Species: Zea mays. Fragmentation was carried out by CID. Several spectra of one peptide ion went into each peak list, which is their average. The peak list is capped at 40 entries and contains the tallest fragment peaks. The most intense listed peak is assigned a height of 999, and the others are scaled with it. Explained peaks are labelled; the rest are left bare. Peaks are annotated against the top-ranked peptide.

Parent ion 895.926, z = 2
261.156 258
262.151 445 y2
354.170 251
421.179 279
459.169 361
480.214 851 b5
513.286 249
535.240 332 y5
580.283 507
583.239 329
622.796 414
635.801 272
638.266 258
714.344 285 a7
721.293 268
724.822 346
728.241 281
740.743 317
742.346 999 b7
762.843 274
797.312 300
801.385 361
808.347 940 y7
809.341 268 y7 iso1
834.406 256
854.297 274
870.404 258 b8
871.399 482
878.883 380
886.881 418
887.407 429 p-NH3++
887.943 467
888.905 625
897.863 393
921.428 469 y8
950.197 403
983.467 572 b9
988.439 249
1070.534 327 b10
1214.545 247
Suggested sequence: GHVADVYQISWSADSR
Match probability: 0.90
PTMs: none | Backbone bonds with an ion: 7 of 15 | Residues the ladder does not order: G1-D5, V6-Y7, S12-D14, S15-R16